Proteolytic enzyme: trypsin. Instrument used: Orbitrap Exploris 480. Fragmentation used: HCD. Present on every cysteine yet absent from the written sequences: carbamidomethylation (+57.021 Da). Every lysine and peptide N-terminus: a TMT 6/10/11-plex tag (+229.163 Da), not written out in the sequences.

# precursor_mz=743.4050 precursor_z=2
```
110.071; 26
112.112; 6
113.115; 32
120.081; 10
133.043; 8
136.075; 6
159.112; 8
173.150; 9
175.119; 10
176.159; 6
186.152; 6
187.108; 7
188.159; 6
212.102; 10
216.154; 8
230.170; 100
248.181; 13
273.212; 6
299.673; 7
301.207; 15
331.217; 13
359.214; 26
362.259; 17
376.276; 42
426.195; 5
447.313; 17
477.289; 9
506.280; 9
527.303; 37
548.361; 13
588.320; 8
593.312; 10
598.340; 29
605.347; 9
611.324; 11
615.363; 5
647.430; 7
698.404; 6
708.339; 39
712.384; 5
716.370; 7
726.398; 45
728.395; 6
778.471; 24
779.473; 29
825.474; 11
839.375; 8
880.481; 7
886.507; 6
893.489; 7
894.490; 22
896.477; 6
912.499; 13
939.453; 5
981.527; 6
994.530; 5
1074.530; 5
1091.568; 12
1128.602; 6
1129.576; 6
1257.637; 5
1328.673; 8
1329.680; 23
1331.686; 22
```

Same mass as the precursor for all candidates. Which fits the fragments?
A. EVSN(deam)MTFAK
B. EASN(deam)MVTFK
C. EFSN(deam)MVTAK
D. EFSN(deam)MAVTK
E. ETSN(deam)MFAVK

C

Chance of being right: 99%
Matched peaks: {"y1 +K": 376.28, "y2 +A": 447.31, "y3 +T": 548.36, "y4 +V": 647.43, "y5 +M": 778.47, "y6 +N(deam)": 893.49, "b1 +E": 359.21, "b2 +F": 506.28, "b3 +S": 593.31, "b4 +N(deam)": 708.34, "b5 +M": 839.38, "a1": 331.22, "immonium F": 120.08, "cleaved tag": 230.17}